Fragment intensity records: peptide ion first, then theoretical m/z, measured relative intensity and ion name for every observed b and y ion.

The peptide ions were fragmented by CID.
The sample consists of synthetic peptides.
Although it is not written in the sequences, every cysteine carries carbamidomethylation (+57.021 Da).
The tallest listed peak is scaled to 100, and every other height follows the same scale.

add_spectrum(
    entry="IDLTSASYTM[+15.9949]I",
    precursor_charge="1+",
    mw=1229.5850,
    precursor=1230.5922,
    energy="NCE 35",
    mzs=[380.185,443.250,530.282,543.248,601.319,630.280,688.351,701.317,788.349,851.415,889.397,952.462,1002.481,1099.498,1117.508],
    intensities=[19,4,4,26,18,76,16,32,56,60,32,47,34,100,7],
    label=["y3","b4","b5","y4","b6","y5","b7","y6","y7","b8","y8","b9","y9","b10","y10"]
)

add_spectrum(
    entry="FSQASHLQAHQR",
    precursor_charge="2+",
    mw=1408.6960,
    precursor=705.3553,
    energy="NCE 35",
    mzs=[303.178,363.166,434.203,440.236,445.241,485.741,488.757,511.274,521.235,524.276,588.305,618.299,631.821,639.332,658.294,752.416,771.378,889.475,899.437,970.474,976.507,1047.544,1107.533,1175.603,1235.592],
    intensities=[17,6,8,52,13,2,15,71,4,12,33,4,40,100,29,83,46,71,33,29,81,38,27,4,17],
    label=["y2","b3","b4","y3","y7++","b9++","y8++","y4","b5","y9++","y10++","b11++","y11++","y5","b6","y6","b7","y7","b8","b9","y8","y9","b10","y10","b11"]
)

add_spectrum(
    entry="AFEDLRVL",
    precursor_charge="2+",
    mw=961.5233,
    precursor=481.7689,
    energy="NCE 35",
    mzs=[219.113,231.170,250.681,348.155,366.687,372.716,387.271,416.222,446.250,463.182,500.355,576.266,615.382,732.367,744.425,831.436],
    intensities=[44,10,2,12,5,6,19,21,13,17,17,9,43,19,100,20],
    label=["b2","y2","y4++","b3","b6++","y6++","y3","b7++","y7++","b4","y4","b5","y5","b6","y6","b7"]
)